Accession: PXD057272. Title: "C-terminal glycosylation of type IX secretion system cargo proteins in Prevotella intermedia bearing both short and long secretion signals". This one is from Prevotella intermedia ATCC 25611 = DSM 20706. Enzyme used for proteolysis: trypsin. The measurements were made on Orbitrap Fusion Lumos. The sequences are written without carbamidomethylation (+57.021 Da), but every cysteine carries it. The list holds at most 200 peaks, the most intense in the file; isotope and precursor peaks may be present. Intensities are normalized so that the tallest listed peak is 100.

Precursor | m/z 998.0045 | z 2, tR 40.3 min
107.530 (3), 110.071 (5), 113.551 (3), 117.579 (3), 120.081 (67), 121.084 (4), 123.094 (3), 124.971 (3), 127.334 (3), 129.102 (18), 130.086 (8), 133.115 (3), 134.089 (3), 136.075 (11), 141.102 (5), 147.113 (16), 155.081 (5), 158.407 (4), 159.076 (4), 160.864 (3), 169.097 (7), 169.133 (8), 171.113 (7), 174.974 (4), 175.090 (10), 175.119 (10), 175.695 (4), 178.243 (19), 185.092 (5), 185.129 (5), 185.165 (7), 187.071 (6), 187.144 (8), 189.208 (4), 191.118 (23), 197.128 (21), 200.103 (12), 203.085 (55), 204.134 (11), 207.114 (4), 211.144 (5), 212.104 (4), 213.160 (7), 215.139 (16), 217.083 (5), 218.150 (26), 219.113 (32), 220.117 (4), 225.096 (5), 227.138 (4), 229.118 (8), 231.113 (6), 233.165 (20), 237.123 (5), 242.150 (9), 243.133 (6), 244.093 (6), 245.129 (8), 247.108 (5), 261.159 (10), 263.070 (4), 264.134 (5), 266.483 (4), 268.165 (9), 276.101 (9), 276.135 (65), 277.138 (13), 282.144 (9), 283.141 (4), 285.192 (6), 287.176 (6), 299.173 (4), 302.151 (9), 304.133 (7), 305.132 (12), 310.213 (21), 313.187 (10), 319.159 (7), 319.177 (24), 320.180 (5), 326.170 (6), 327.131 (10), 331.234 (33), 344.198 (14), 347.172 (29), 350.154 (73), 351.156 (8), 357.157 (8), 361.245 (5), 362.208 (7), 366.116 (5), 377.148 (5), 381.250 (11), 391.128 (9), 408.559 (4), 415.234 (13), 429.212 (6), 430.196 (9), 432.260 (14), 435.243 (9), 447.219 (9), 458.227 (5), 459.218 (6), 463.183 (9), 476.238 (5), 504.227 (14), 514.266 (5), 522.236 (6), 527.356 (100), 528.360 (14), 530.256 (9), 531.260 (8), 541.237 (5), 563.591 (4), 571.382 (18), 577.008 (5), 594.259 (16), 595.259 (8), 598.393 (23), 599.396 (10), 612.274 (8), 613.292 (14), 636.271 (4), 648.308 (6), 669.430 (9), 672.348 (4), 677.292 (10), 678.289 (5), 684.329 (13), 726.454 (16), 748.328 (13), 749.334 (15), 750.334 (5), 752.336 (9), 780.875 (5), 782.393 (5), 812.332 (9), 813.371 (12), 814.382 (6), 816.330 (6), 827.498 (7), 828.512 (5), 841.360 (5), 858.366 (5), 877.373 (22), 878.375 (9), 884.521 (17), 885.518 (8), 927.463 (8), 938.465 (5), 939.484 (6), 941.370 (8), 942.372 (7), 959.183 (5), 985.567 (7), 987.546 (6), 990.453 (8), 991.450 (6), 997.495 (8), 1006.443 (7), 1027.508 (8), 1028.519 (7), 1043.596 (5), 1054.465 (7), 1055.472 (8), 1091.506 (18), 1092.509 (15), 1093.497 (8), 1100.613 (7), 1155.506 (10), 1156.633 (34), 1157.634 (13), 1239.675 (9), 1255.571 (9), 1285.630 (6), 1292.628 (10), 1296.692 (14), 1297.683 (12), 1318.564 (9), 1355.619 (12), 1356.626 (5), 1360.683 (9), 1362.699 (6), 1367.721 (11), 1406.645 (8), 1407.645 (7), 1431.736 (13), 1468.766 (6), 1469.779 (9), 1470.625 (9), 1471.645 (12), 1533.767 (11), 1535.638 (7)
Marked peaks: 147.11: y1, 218.15: y2, 331.23: y3, 527.36: y5, 598.39: y6, 669.43: y7, 726.45: y8, 827.50: y9, 884.52: y10, 985.57: y11, 1156.63: y14, 1360.68: y16, 1431.74: y17, 203.09: b2, 350.15: b3, 129.10: y1-H2O, 130.09: y1-NH3, 1239.68: y15-CH4SO, 1296.69: y16-CH4SO, 1367.72: y17-CH4SO, 175.09: a2, 200.10: internal GAA, 268.17: internal APV, 276.10: internal AGM(ox), 310.21: internal PVI, 344.20: internal FIT-H2O, 362.21: internal FIT, 377.15: internal TAGM(ox), 381.25: internal APVI, 120.08: imm(F), 121.08: imm(F) M+1, 351.16: b3 M+1, 528.36: y5 M+1, 599.40: y6 M+1, 885.52: y10 M+1, 1157.63: y14 M+1
ID: MAFITAGM(ox)GGGTGTGAAPVIAK
Estimated confidence: 99%
Modified residues: oxidation on M8; Molecular formula: C86H143N23O27S2; Theoretical neutral mass: 1993.9965 Da; Intensity explained: 35%; Backbone bonds with an ion: 15 of 21; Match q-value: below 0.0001; Species: Prevotella intermedia; Order taken from the database: M1-A2, I4-T5, G7-M8, P18-V19
Another precursor seems to contribute: FAGALDTYTIEAM(ox)M(ox)QDGK (2+, m/z 997.45): 204.13: y2, 219.11: b2, 276.14: b3, 319.16: y3, 347.17: b4, 447.22: y4, 594.26: y5, 812.33: y7, 941.37: y8, 1155.51: y10, 1318.56: y11